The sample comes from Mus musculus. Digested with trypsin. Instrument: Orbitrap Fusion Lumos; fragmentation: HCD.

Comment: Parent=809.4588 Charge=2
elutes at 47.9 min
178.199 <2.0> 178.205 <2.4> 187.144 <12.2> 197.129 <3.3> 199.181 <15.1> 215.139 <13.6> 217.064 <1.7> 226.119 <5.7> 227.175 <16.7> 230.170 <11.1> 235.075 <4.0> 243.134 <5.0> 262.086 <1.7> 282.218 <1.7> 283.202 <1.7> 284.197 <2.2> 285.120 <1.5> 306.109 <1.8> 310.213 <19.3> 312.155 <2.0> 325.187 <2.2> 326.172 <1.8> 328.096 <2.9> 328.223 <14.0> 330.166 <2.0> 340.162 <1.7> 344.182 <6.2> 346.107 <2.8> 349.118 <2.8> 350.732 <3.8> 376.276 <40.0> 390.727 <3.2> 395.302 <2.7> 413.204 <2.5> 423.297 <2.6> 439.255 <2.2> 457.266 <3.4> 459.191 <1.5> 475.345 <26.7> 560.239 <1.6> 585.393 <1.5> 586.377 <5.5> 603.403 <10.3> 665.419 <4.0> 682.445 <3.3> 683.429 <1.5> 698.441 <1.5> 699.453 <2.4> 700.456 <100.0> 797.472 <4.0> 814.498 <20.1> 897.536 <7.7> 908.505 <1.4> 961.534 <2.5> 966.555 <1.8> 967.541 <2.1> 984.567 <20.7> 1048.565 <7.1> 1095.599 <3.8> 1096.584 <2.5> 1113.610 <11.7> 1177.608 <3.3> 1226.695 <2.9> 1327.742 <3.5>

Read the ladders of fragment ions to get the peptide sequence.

A precursor at m/z 809.4588 with charge 2+ means a neutral mass of 1616.903 Da.

From a start of water plus a proton (19.018), the y ions read from the C-terminal end:
y1 376.276: +357.258 = K(+229.16)
y2 475.345: +99.069 = V
y3 603.403: +128.058 = Q
y4 700.456: +97.053 = P
y5 814.498: +114.042 = N
y6 961.534: +147.036 = M(+15.99)
y7 1048.565: +87.031 = S
y8 1177.608: +129.043 = E
Intact peptide (MH+) less the final y ion: 440.30 = residues left unassigned

Take a proton (1.007) as the start and read the b series from the N-terminus:
b2 227.175: +226.168 = possibly L/I + L/I
b3 328.223: +101.048 = T

Joining the ladders at b 328.223 and y 1177.608: 113.09 = L/I

That gives [226.168]TLESM[+15.9949]NPQVK[+229.1629]; these steps do not settle the rest. Mass does not tell L from I, so L stands for either.

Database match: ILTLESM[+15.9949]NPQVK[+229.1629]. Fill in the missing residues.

- IL: calculated 226.168, observed 226.168
Its calculated mass is 1616.901 Da, and the precursor gives 1616.903.

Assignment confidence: high, 99%
Marked peaks: 187.14 internal LT-CO; 197.13 internal LT-H2O; 199.18 a2; 215.14 internal LT; 217.06 internal SM[+15.9949]-H2O; 226.12 internal PQ; 227.18 b2; 230.17 intact tag; 235.08 internal SM[+15.9949]; 243.13 internal LE; 262.09 internal M[+15.9949]N; 310.21 b3-H2O; 312.16 internal LES-H2O; 325.19 internal PQV; 326.17 internal TLE-H2O; 328.22 b3; 330.17 internal LES; 340.16 internal NPQ; 344.18 internal TLE; 349.12 internal SM[+15.9949]N; 376.28 y1; 423.30 b4-H2O; 457.27 internal LTLE; 475.35 y2; 585.39 y3-H2O; 586.38 y3-NH3; 603.40 y3; 682.45 y4-H2O; 683.43 y4-NH3; 700.46 y4; 797.47 y5-NH3; 814.50 y5; 897.54 y6-CH4SO; 961.53 y6; 984.57 y7-CH4SO; 1048.57 y7; 1113.61 y8-CH4SO; 1177.61 y8; 1226.70 y9-CH4SO; 1327.74 y10-CH4SO